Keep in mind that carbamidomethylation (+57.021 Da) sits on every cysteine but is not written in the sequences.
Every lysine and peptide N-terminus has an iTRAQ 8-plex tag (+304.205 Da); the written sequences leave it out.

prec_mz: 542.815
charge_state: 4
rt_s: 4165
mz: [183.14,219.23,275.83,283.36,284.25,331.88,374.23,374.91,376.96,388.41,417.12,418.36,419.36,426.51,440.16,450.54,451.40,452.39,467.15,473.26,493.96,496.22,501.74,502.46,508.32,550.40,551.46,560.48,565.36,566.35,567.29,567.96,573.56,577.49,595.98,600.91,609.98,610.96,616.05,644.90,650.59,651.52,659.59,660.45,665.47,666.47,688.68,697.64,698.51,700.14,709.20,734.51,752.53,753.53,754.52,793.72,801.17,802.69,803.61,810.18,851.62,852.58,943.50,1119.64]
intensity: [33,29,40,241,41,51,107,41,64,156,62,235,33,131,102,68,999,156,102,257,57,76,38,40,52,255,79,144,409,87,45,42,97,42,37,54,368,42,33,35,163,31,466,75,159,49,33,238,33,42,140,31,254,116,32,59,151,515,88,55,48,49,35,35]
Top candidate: LM[+15.9949]PLGTADVVVSDVK
Probability: 99%
PTMs: oxidation on M2 | Formula: C82[13C]14H166N22[15N]2O29S | Monoisotopic mass: 2167.2384 Da | Residues whose order the peaks leave open: P3-L4, G5-D8
Identified fragments:
y2²⁺: 275.83
b2²⁺: 283.36
y4²⁺: 376.96
b4²⁺: 388.41
b1: 418.36
b1 13C: 419.36
y5²⁺: 426.51
y1: 451.40
y1 13C: 452.39
b7-H2O²⁺: 493.96
y2: 550.40
b8²⁺: 560.48
b2: 565.36
b2 13C: 566.35
b9-H2O²⁺: 600.91
b9²⁺: 609.98
b10-H2O²⁺: 650.59
b10²⁺: 659.59
y3: 665.47
y3 13C: 666.47
y11²⁺: 697.64
b11²⁺: 709.20
y4-H2O: 734.51
y4: 752.53
y4 13C: 753.53
b13-H2O²⁺: 801.17
y13²⁺: 802.69
b13²⁺: 810.18
y5: 851.62
b8: 1119.64

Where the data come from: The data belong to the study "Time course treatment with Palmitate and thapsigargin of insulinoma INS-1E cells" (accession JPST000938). Species of origin: Rattus rattus. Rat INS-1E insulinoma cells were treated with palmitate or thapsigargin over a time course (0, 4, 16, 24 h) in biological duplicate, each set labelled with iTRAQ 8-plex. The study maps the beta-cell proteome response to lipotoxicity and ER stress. Cleaved with trypsin. Run on LTQ Orbitrap Velos, fragmented with CID. The fragment scans are low resolution (about ±0.5 m/z).